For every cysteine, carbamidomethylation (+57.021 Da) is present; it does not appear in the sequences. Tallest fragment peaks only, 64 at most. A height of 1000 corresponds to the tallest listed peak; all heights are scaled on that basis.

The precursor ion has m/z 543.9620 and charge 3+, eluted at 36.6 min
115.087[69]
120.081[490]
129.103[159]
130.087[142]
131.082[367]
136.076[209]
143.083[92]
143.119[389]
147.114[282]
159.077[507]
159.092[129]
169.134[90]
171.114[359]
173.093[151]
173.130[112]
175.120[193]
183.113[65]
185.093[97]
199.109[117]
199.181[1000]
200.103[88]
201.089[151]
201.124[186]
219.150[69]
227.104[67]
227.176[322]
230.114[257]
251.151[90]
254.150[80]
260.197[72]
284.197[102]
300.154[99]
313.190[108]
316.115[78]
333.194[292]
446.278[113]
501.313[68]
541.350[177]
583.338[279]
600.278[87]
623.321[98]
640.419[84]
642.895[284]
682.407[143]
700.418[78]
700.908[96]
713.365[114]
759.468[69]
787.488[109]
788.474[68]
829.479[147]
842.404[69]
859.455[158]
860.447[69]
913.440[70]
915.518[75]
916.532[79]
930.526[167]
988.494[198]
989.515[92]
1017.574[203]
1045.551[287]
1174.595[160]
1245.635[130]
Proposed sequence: LLSAAEDTFVHIWK (prob. 0.99)
Mods: none
Chemical formula: C77H116N18O21
Cleavages seen: 11 of 13
Organism: Equus caballus
Observed mass: 1628.864 Da
Annotated peaks:
147.114 y1
333.194 y2
446.278 y3
583.338 y4
682.407 y5
829.479 y6
930.526 y7
1045.551 y8
1174.595 y9
1245.635 y10
623.321 y10++
227.176 b2
129.103 y1-H2O
130.087 y1-NH3
199.181 a2
230.114 int. SAA
316.115 int. AED
120.081 immonium F
159.092 immonium W

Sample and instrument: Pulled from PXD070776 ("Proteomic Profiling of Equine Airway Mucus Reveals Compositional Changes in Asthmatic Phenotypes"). The sample originates from Equus caballus. Sample conditions: material: airway mucus from bronchoalveolar lavage fluid; extract: Alcian Blue precipitated mucus pellet, FASP tryptic digest. Proteins were cut into peptides with trypsin. The measurements used Q Exactive HF as the mass spectrometer and HCD for fragmentation.